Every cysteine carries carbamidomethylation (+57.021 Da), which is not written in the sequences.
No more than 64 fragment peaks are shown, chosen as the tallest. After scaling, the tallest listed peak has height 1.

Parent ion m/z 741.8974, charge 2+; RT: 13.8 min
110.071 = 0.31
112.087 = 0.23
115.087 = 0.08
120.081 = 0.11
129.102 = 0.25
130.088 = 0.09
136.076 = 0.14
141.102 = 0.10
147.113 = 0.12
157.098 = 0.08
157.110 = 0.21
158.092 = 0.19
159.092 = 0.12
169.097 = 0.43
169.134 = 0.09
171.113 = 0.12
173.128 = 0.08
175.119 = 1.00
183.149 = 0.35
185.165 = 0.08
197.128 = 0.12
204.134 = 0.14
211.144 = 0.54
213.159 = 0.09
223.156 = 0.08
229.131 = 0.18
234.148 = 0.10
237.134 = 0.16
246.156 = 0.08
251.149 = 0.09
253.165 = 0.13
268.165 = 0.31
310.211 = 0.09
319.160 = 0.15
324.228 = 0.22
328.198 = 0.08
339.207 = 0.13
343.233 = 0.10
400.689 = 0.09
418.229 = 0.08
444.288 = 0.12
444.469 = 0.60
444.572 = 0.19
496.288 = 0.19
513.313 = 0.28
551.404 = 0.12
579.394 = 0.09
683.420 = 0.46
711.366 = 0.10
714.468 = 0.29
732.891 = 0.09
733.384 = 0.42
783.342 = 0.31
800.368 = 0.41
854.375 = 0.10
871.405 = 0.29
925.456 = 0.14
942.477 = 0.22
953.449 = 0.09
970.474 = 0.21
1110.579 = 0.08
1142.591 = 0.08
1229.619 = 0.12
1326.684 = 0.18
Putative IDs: {"RPSGTWDAVPAVAR": "high"}
Theoretical neutral mass: 1481.7739 Da | Error: +4.3 ppm | Intensity explained: 56% | Bonds covered: 8 of 13 | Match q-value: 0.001 | Neutral mass: 1481.780 Da | Residues whose order the peaks leave open: G4-D7, P10-V12
Peaks accounted for:
y1	175.119
y2	246.156
y5	513.313
y7	683.420
y11	1142.591
y12	1229.619
y13	1326.684
b7	800.368
b7 2+	400.689
b8	871.405
b9	970.474
y1-H2O	157.110
y1-NH3	158.092
y2-NH3	229.131
y3-NH3	328.198
y5-NH3	496.288
b2-NH3	237.134
b7-NH3	783.342
b8-NH3	854.375
b9-NH3	953.449
a9	942.477
prec-H2O 2+	732.891
prec-NH3 2+	733.384
int. PA-CO	141.102
int. PA	169.097
int. VP-CO	169.134
int. AV	171.113
int. VP	197.128
int. AVP	268.165
imm. R-NH3	112.087
imm. W	159.092

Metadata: Species in the dataset: Rattus norvegicus and Clonorchis sinensis. The sample: time: adult stage. Digestion enzyme: trypsin. The experiment used LTQ Orbitrap Elite as its mass spectrometer.